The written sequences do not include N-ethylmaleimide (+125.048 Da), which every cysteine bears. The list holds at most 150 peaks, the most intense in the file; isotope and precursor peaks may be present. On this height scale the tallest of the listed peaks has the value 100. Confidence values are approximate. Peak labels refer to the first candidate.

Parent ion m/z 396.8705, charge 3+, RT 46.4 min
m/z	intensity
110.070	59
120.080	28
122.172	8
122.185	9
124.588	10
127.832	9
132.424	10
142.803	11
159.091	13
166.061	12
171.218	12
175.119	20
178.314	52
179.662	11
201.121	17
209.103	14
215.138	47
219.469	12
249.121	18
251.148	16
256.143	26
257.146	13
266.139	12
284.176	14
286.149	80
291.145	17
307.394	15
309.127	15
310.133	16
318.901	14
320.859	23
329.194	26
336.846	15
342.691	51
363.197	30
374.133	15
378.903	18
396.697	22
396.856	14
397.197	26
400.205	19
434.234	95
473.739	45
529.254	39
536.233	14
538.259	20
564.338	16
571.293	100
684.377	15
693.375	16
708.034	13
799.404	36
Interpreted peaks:
175.119 → y1 +R
363.197 → y3 +ST
434.234 → y4 +A
571.293 → y5 +H
286.149 → y5++
684.377 → y6 +I
342.691 → y6++
799.404 → y7 +D
400.205 → y7++
473.739 → y8++ +F
538.259 → y9++ +E
529.254 → y9-H2O++
215.138 → a2
209.103 → internal HA
251.148 → internal IH
110.070 → H immonium
120.080 → F immonium
Proposed peptide: IEFDIHASTR
Estimated probability: 0.99
Next best: n/a
Molecular formula: C52H81N15O17
Precursor error: -3.2 ppm
Matched intensity: 56%
Cleavages seen: 8 of 9
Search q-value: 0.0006
Stretches of unproven order: S8-T9

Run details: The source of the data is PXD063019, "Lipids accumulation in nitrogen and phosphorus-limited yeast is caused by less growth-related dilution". Species in the dataset: Yarrowia lipolytica and Rhodotorula toruloides. Recorded for this sample: strain: IFO0880; material: cells; method: label-free data-dependent acquisition, Orbitrap Fusion Lumos. Cleaved with trypsin. Precursors were fragmented using HCD.